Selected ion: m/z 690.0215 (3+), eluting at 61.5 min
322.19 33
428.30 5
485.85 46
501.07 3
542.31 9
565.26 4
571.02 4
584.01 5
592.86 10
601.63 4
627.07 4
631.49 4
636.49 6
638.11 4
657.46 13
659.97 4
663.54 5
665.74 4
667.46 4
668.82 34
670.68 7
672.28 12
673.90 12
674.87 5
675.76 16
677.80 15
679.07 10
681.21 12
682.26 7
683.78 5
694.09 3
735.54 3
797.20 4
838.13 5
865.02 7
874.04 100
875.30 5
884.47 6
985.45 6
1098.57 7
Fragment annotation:
- 322.19: y2
- 428.30: b5^2
- 485.85: b6^2 or y13^3
- 542.31: b7^2
- 584.01: b8-H2O^2
- 592.86: b8^2
- 636.49: b9^2
- 657.46: a4
- 667.46: b4-H2O
- 694.09: b10^2
- 735.54: b11-H2O^2
- 865.02: b14-H2O^2
- 874.04: b14^2
- 884.47: y8
- 985.45: y9
- 1098.57: y10
Ranked matches:
1. (+229.16)-RDLAK(+42.01)DITSDTSGDFR (0.99)
Modifications: a TMT 6/10/11-plex tag on the N-terminus and acetylation on K5
Chemical formula: C84[13C]4H143N24[15N]O32
Precursor mass error: -0.4 ppm
Cleavages seen: 7 of 15
Protein match: Annexin A1 (ANXA1, P04083)
Neutral mass: 2067.043 Da

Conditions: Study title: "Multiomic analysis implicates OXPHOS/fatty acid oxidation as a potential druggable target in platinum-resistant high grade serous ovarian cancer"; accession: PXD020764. The sample was taken from Homo sapiens. Experimental condition: material: cells; health: high grade serous ovarian cancer; extract: acetyl-lysine peptide enrichment (acetylome); multiplexed conditions: cell line pairs (platinum-sensitive and resistant), carboplatin 8 h, 24 h or vehicle, plus bridge channel. The peptides result from digestion with trypsin. MS instrument: Orbitrap Fusion | fragmentation: CID. Fragment tolerance: 0.5 m/z.